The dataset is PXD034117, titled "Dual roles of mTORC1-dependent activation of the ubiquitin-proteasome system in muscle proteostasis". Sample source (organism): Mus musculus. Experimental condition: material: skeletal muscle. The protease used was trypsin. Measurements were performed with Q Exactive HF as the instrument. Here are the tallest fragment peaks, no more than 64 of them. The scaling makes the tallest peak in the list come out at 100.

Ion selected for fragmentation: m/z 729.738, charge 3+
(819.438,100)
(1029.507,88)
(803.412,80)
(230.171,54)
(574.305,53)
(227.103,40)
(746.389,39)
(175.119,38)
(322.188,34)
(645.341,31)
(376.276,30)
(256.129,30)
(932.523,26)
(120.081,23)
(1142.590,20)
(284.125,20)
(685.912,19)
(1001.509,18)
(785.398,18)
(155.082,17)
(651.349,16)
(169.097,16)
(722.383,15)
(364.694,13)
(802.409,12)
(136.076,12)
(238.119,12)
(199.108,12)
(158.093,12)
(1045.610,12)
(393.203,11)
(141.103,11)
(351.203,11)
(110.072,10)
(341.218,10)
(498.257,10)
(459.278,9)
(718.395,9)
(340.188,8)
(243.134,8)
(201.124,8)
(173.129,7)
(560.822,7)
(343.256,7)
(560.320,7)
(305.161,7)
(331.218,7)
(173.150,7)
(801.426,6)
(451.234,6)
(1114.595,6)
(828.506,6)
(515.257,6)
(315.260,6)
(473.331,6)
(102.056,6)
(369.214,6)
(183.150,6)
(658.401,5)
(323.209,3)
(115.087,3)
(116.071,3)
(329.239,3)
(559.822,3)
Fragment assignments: 175.119 is y1 +R, 322.188 is y2 +F, 451.234 is y3 +E, 651.349 is y5 +SI, 722.383 is y6 +A, 819.438 is y7 +P, 932.523 is y8 +L, 1045.610 is y9 +I, 331.218 is b1 +(tmt)-T, 459.278 is b2 +Q, 574.305 is b3 +D, 645.341 is b4 +A, 746.389 is b5 +T, 803.412 is b6 +G, 1029.507 is b8 +PE, 1142.590 is b9 +L, 158.093 is y1-17, 305.161 is y2-17, 801.426 is y7-18, 802.409 is y7-17, 785.398 is b6-18, 718.395 is a5, 1001.509 is a8, 1114.595 is a9, 141.103 is int PA-28, 155.082 is int GP, 169.097 is int PA, 173.129 is int SI-28, 199.108 is int PE-28, 201.124 is int SI, 227.103 is int PE, 238.119 is int TGP-18, 243.134 is int EL, 256.129 is int TGP, 284.125 is int GPE, 340.188 is int PEL, 369.214 is int LPAS, 498.257 is int PASIE, 102.056 is imm(E), 120.081 is imm(F), 230.171 is tag ion
Sequence: (tmt)-TQDATGPELILPASIEFR
How sure: very high, 99%
Mods: a TMT 6/10/11-plex tag on the N-terminus
Bonds covered: 15 of 17
Protein: Afadin (Afdn, Q9QZQ1)
Position in protein: 591-608
Taxon: Mus musculus
Neutral mass: 2186.192 Da
Stretches of unproven order: P7-E8, S14-I15